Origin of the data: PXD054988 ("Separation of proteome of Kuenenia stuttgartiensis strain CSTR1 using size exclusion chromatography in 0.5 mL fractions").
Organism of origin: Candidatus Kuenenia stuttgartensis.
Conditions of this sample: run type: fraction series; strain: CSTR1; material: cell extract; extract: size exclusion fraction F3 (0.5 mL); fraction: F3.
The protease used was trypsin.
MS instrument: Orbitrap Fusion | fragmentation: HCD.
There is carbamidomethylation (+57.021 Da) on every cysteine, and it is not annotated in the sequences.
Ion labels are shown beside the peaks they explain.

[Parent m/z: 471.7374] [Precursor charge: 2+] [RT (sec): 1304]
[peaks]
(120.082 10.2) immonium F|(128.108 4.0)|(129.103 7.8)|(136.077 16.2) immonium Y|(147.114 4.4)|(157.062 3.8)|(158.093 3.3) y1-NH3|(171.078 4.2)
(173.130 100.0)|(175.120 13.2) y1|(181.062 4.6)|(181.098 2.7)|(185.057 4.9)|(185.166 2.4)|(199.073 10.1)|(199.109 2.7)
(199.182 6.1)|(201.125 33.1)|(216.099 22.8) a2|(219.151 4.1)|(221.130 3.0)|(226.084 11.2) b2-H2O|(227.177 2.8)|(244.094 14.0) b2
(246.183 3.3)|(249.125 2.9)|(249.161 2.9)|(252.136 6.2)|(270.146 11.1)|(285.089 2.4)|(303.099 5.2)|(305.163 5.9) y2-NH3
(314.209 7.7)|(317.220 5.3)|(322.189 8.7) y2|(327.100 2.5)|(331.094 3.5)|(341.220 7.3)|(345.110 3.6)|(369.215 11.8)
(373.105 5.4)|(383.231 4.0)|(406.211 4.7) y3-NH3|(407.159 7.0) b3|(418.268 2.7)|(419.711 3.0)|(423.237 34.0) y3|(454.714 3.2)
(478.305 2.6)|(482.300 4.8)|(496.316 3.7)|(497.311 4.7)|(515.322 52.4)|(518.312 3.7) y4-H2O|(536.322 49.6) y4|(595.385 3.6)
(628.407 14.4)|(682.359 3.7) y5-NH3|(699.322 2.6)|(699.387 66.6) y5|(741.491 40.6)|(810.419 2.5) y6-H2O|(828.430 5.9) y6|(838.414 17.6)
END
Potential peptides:
1. NEYLTFR, 0.99
Modifications: none
Calculated monoisotopic mass: 941.4607 Da
Explained intensity: 39%
Source protein: Putative ABC-type transport system (ATPase component) (KsCSTR_20420, Q1Q2T1)
Protein positions: 92-98
Observed mass: 941.460 Da